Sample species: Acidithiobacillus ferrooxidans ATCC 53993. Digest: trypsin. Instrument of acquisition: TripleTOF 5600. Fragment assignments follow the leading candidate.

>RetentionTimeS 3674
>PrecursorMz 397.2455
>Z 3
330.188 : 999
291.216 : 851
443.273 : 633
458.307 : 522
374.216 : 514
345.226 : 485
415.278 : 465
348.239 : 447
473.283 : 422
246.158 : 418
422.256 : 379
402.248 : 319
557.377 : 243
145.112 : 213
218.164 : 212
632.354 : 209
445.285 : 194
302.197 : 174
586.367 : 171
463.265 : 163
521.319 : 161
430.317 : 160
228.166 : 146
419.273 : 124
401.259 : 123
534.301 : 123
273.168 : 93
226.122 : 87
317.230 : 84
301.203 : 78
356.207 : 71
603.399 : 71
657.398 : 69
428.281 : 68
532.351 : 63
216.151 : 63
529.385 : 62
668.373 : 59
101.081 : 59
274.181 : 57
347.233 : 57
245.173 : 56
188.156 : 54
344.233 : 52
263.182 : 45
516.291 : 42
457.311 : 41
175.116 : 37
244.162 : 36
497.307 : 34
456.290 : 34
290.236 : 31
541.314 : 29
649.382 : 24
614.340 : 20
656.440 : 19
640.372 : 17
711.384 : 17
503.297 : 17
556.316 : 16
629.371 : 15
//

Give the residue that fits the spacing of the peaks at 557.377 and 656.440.
The separation is 99.063, consistent with valine (V) at residue mass 99.068.

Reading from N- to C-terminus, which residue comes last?
Lysine (K)

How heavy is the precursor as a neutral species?
1188.715 Da, obtained as 3 × (m/z − 1.00728).

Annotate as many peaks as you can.
291.216 is y1 +K(+144.10), 348.239 is y2 +G, 463.265 is y3 +D, 534.301 is y4 +A, 246.158 is b1 +(+144.10)-T, 345.226 is b2 +V, 458.307 is b3 +L, 557.377 is b4 +V, 656.440 is b5 +V, 516.291 is y4-H2O, 218.164 is a1, 317.230 is a2, 430.317 is a3, 529.385 is a4

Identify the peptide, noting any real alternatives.
(+144.10)-TVLVVADGK(+144.10)
Reliability: confident, 99%

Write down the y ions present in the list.
y1, y2, y3 and y4.

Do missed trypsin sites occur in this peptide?
No site was missed.

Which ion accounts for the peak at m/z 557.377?
You are looking at b4 at m/z 557.377, which corresponds to the first 4 residues (TVLV), charge 1+.